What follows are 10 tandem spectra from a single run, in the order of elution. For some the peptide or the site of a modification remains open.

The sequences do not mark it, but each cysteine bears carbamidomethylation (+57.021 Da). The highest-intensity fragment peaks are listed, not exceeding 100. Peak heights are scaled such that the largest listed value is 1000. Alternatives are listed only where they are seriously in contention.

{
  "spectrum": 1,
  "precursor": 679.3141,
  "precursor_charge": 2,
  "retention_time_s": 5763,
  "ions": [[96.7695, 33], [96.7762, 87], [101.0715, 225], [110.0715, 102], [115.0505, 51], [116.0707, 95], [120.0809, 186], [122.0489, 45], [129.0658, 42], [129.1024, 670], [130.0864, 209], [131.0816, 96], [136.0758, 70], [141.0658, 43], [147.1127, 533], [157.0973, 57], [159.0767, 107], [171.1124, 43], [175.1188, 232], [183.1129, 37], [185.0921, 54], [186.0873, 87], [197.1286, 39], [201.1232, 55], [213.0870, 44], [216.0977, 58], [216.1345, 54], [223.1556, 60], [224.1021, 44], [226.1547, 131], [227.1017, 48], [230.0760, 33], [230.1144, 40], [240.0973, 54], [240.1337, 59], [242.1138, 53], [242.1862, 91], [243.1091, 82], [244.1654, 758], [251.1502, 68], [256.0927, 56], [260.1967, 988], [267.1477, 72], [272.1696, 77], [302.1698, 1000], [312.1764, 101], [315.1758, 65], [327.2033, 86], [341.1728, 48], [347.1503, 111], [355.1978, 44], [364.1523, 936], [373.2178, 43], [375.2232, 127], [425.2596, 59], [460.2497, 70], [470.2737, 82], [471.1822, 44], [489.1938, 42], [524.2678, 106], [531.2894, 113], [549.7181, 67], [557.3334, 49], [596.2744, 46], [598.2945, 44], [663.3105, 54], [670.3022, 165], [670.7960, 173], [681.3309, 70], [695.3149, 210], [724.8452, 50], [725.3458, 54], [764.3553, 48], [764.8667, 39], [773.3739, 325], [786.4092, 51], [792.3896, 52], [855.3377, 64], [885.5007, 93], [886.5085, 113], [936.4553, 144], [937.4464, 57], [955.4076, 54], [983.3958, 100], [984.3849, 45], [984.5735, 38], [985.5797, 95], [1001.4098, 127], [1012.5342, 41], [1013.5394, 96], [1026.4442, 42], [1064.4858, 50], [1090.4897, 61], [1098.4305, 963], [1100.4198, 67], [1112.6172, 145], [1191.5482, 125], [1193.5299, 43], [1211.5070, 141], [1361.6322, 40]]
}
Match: FFREDCQN[Deamidated]LK, probability 99%
Theoretical neutral mass: 1356.6132 Da
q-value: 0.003
Measured neutral mass: 1356.614 Da
Fragment ions: y2 260.20, b8 1098.43, y1-H2O 129.10, y1 147.11, Q immonium 101.07, b5 695.31, y1-NH3 130.09, F immonium 120.08, precursor-NH3^2 670.80, precursor-H2O^2 670.30, b9 1211.51, y3 375.22, b7 983.40, y2-H2O 242.19, a2 267.15, b8^2 549.72, b6 855.34, a7 955.41, y5 663.31, y9-NH3 1193.53

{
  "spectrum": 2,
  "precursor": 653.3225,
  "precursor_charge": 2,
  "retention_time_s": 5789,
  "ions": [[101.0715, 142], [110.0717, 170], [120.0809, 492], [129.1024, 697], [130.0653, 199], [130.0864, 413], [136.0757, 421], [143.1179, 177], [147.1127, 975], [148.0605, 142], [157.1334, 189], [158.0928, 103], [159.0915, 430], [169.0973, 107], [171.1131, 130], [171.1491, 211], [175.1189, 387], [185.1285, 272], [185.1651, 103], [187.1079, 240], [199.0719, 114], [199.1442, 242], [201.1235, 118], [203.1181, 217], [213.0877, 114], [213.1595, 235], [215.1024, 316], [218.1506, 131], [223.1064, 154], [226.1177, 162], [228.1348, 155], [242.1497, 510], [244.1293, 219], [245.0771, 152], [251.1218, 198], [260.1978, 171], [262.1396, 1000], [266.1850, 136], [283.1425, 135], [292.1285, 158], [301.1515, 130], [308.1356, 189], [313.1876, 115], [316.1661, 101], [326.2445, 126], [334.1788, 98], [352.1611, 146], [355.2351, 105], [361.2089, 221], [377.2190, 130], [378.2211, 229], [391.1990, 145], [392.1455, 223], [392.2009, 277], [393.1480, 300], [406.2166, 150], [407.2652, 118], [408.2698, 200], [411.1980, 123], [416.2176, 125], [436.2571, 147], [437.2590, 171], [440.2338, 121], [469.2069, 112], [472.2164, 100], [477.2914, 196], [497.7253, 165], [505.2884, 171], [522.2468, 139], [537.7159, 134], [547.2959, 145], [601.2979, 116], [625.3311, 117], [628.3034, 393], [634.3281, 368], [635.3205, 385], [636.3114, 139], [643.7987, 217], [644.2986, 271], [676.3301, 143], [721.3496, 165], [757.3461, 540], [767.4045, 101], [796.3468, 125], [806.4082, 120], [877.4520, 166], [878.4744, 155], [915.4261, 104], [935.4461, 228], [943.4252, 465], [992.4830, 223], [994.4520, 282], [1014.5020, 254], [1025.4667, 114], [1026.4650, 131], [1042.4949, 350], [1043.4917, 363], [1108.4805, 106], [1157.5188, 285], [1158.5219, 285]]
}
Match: AVRGEDEWVDK isolated at M+2, probability 99%
Theoretical neutral mass: 1302.6204 Da
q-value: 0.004
Measured neutral mass: 1304.630 Da (M+2 peak)
Fragment ions: y2 262.14, y1 147.11, y1-H2O 129.10, b7 757.35, b8 943.43, W immonium 159.09, y1-NH3 130.09, b6 628.30, b9 13C 1043.49, b9 1042.49, b10 13C 1158.52, b10 1157.52, precursor-NH3^2 13C 644.30, a9 1014.50, y3 361.21, y2-H2O 244.13, precursor-NH3^2 643.80, a2 143.12, y5 676.33, b9-NH3 13C 1026.47, b2 171.11, b9-NH3 1025.47, a8 915.43, b8^2 472.22

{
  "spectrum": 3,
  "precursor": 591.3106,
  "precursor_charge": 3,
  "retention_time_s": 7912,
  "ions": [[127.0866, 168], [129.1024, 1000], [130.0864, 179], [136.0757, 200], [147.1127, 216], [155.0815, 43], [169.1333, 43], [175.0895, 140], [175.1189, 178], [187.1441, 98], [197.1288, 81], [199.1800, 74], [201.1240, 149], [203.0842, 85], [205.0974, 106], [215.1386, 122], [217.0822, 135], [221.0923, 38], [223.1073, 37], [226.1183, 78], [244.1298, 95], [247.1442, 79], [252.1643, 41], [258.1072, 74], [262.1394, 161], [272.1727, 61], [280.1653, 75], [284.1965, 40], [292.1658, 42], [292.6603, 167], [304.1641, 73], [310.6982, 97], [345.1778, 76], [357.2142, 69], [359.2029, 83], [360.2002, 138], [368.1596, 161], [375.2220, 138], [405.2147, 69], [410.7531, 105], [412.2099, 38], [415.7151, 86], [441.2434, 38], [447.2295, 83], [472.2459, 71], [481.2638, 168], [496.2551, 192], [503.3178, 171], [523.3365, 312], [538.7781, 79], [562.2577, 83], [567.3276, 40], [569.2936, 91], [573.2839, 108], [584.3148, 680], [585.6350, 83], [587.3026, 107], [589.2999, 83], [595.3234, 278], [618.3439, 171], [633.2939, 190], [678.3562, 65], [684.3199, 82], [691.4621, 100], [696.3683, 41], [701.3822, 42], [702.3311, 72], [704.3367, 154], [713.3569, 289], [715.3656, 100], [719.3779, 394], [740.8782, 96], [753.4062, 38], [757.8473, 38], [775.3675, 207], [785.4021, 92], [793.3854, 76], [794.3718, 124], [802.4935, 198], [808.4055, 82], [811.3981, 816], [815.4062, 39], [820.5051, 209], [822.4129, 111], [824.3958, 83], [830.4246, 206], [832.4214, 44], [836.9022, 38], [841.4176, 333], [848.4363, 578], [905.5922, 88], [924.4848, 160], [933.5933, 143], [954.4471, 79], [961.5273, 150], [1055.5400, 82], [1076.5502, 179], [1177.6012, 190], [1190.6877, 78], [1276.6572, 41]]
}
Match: ALSAE[Methyl]SKFIDGYLSTR, probability 30%; else ALSAESK[Methyl]FIDGYLSTR, probability 5%
The doubt is over which residue is modified.
Measured neutral mass: 1770.910 Da
Fragment ions for the leading candidate: y7 811.40, b8 848.44, b8-H2O 830.42, Y immonium 136.08, b10 1076.55, y1 175.12, b9^2 481.26, y8 924.48, b9 961.53, y7-NH3 794.37, b6 573.28, y12^2 715.37, y14-H2O^2 785.40, b8-H2O^2 415.72, precursor-NH3^3 585.64, b10^2 538.78, y7-H2O 793.39, y6-H2O 678.36, b7 701.38, y6 696.37

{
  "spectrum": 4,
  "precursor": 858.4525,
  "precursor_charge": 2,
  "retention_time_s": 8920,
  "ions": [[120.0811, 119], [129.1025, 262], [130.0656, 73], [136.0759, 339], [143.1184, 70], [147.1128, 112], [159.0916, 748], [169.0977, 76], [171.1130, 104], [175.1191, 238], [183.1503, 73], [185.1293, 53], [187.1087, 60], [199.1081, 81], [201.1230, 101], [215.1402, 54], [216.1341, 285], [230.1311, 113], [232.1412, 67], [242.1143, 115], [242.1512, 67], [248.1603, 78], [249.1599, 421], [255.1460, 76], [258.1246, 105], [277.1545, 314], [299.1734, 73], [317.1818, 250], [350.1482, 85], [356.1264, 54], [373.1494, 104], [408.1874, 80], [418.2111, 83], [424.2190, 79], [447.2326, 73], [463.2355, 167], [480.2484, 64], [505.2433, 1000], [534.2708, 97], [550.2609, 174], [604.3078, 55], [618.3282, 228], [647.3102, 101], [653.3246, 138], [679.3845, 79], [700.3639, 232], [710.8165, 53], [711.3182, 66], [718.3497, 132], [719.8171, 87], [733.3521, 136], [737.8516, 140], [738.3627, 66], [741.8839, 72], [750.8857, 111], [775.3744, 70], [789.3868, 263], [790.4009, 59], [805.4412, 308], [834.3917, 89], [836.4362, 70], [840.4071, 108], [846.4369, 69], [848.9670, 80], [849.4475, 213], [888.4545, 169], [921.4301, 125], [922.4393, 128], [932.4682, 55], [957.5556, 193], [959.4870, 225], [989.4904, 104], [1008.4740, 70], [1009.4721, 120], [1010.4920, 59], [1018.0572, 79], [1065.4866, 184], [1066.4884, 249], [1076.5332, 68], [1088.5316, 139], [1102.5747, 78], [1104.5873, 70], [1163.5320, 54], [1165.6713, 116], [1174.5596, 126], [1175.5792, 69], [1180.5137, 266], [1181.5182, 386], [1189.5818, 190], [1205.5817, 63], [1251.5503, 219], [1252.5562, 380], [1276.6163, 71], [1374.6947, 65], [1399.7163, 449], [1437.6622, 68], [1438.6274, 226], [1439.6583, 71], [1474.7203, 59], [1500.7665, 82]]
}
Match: unknown
Measured neutral mass: 1714.890 Da

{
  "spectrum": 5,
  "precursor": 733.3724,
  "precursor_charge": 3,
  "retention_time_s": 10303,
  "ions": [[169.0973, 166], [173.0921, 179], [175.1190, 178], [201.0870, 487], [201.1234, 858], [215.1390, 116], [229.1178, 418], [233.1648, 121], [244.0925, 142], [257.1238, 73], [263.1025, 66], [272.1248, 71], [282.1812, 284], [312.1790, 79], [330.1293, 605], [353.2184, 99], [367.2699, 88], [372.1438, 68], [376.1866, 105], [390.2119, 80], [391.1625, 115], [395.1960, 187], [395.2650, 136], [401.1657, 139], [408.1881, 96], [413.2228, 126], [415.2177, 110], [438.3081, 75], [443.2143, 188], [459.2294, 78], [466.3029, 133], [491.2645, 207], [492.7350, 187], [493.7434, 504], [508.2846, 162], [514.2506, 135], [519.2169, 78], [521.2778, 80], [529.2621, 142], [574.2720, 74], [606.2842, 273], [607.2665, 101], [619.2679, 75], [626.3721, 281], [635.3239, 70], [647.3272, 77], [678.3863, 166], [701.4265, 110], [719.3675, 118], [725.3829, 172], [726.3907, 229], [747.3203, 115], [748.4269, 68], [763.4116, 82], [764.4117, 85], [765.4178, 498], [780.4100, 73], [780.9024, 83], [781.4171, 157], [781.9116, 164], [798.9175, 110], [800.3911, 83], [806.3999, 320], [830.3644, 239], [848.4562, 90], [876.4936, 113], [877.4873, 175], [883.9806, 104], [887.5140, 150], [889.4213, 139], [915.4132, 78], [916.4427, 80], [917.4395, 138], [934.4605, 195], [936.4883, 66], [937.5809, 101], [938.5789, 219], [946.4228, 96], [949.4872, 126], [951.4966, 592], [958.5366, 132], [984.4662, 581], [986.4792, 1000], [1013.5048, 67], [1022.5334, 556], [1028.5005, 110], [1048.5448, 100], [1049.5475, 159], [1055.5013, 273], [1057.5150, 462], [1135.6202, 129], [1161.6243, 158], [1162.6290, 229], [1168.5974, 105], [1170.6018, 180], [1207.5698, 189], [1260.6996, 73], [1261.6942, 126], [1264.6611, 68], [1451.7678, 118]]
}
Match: unknown
Measured neutral mass: 2197.095 Da

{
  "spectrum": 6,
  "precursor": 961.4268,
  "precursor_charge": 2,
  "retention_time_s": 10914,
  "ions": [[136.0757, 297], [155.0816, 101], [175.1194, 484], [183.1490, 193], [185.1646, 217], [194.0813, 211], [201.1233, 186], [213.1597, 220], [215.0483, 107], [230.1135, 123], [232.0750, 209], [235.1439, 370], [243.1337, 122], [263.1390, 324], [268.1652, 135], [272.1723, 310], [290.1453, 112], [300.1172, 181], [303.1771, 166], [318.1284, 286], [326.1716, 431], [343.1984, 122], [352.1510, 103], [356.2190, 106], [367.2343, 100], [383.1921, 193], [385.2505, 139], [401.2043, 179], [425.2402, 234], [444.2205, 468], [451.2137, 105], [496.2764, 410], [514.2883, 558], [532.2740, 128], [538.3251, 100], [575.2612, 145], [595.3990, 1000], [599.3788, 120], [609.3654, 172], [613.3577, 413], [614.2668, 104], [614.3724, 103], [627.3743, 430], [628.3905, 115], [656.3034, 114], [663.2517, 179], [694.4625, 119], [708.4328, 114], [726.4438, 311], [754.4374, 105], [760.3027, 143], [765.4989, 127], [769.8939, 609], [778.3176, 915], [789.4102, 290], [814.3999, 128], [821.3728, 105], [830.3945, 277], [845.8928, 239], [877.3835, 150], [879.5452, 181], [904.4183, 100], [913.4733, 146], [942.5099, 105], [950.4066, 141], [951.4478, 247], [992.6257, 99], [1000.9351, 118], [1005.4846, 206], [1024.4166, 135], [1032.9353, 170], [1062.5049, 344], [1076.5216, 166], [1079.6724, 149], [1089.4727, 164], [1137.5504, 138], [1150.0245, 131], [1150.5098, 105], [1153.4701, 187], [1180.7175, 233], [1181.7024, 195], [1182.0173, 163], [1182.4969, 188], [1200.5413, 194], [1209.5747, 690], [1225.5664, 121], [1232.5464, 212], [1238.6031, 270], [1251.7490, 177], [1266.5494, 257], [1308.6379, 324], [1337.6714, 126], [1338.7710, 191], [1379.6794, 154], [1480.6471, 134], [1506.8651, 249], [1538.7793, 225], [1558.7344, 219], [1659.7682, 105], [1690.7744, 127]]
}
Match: ACPLDVLEM[Oxidation]VPW[Oxidation]DGCK, probability 30%; else ACPLDVLEM[Oxidation]VP[Oxidation]WDGCK, probability 5%
The doubt is over which residue is modified.
Measured neutral mass: 1920.839 Da
Fragment ions for the leading candidate: y6 778.32, y10 1266.55, y14^2 845.89, b2 232.08, y9 1153.47, y5-H2O 663.25, y7 877.38, y6-H2O 760.30, y8 1024.42, y12 1480.65, y14 1690.77, b6 656.30

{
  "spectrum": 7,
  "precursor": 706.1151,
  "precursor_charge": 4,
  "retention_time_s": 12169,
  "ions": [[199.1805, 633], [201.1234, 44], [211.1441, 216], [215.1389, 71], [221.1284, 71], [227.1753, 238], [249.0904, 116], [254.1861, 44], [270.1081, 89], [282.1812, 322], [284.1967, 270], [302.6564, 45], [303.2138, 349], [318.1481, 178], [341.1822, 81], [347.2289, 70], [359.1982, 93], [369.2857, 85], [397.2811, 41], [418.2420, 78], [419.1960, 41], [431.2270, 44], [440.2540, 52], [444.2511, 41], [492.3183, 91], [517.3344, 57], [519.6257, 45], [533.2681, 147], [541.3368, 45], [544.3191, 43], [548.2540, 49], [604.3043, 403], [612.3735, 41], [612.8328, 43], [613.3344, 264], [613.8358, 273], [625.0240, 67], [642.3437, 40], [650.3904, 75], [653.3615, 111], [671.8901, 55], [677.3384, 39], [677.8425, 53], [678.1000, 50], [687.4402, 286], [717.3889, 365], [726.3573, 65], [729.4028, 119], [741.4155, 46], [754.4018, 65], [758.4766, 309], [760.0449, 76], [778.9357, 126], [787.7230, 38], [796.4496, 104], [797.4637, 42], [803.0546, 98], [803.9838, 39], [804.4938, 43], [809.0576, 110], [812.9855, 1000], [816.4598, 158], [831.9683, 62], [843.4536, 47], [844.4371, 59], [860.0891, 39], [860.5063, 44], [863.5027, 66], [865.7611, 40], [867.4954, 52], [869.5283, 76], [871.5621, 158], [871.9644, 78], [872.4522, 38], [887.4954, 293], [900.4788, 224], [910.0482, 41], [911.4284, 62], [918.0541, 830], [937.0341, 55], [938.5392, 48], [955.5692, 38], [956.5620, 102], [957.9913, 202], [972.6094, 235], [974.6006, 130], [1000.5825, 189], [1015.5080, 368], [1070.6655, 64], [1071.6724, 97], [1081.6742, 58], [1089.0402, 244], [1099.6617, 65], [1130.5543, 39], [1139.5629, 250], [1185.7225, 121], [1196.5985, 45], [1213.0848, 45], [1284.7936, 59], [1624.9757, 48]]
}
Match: unassigned
Measured neutral mass: 2820.431 Da

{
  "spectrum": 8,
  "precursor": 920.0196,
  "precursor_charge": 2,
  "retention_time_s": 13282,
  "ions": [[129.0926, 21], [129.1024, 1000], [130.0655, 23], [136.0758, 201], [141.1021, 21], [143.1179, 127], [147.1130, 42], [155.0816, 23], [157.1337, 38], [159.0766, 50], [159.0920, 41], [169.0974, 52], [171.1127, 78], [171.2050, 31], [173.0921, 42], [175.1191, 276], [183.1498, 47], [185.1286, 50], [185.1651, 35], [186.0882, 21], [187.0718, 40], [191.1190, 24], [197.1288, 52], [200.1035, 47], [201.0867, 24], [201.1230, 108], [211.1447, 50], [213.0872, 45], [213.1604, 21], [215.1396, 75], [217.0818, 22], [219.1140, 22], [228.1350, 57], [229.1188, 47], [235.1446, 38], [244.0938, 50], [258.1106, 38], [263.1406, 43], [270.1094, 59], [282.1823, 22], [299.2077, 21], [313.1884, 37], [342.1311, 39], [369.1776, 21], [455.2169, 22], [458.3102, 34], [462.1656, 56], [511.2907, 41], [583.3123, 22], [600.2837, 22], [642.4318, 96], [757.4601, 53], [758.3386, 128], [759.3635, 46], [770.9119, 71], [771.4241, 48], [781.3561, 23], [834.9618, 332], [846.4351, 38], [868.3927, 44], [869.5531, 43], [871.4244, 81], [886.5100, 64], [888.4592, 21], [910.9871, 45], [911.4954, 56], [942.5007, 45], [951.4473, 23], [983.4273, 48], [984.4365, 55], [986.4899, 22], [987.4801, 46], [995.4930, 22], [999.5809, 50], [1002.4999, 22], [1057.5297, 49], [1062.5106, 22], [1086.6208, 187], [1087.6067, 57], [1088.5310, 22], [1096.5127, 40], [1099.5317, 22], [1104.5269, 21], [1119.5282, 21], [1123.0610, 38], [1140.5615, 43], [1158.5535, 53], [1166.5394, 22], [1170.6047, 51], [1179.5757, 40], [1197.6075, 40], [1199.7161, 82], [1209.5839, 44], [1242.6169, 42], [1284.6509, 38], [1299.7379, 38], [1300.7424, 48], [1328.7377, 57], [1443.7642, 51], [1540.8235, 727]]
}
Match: none found
Measured neutral mass: 1838.025 Da

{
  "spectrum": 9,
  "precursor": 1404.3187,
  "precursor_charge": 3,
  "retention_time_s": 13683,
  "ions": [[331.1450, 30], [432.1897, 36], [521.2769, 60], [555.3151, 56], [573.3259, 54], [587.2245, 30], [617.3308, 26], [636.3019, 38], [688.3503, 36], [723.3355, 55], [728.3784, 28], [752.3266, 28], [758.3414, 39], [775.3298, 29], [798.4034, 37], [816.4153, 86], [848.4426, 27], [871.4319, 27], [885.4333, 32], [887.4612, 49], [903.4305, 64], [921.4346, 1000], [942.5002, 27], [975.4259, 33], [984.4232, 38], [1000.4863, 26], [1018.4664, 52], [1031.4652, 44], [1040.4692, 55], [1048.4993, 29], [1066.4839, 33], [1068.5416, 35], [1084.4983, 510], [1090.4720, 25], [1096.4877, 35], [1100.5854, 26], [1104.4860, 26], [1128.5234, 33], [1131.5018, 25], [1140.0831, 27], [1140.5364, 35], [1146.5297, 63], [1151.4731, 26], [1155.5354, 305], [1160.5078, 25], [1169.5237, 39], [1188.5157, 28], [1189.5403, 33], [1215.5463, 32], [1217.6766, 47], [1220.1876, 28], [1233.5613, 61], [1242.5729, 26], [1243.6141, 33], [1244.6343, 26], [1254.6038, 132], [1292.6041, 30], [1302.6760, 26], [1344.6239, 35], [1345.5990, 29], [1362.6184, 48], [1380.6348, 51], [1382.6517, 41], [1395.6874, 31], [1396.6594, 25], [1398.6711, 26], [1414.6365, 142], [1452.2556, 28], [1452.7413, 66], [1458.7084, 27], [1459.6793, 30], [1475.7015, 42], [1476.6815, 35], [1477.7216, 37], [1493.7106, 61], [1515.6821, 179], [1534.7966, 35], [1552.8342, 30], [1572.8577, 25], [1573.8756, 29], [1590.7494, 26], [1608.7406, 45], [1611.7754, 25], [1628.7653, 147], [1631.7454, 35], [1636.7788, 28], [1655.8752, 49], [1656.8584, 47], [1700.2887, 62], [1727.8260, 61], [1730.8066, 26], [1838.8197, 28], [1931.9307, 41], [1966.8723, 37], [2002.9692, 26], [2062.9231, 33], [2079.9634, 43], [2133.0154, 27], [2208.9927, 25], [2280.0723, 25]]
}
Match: no peptide assigned
Measured neutral mass: 4209.934 Da

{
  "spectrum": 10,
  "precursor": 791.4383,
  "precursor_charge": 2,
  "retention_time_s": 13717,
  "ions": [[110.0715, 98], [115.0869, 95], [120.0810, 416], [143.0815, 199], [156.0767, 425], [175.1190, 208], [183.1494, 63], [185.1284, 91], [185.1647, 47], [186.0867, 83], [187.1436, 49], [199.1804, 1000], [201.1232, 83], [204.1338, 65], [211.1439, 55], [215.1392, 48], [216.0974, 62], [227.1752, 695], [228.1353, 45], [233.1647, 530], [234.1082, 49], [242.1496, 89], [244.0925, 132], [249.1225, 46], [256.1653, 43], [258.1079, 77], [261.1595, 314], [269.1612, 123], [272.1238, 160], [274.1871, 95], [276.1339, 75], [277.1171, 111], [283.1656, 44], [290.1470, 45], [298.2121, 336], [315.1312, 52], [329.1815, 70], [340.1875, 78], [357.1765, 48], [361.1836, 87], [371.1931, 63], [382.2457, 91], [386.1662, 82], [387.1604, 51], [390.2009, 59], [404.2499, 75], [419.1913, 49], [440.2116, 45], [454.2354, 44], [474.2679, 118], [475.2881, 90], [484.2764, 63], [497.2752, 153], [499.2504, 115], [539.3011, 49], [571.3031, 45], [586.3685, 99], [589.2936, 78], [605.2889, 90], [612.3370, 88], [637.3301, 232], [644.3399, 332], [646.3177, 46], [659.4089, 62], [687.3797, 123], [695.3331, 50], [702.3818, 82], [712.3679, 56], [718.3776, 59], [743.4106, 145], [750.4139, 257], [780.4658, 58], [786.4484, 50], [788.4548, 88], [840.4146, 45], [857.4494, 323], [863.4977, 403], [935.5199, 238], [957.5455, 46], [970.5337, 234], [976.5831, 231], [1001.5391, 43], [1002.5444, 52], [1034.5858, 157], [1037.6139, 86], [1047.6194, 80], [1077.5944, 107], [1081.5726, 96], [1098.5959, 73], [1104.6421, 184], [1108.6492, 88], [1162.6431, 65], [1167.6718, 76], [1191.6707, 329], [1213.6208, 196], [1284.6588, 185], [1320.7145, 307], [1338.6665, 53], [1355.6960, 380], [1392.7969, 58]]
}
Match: LIAADQLNVFDLLH, probability 99%
Theoretical neutral mass: 1580.8562 Da
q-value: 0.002
Measured neutral mass: 1580.862 Da
Fragment ions: a2 199.18, b2 227.18, y1 156.08, F immonium 120.08, y12 1355.70, b3 298.21, y5 644.34, y7 857.45, y8 970.53, int AA 143.08, y10 1213.62, y11 1284.66, y4 497.28, y6 743.41, int DQ 244.09, y2 269.16, int LNVF 474.27, H immonium 110.07, y9-NH3 1081.57, int AA-CO 115.09, int IA 185.13, y3 382.25, int QL 242.15, b6 612.34, int AADQ 386.17, int AAD 258.11, y9 1098.60, int IAAD 371.19, b5 484.28, int DQ-CO 216.10, y12-NH3 1338.67, int ADQ 315.13, int DQL 357.18, int LN 228.14, int IAA 256.17

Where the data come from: Sample conditions: organism: Synechococcus; treatment: cyanophage infection. Digestion was done with trypsin. The spectra come from Q Exactive, and fragmentation was by HCD.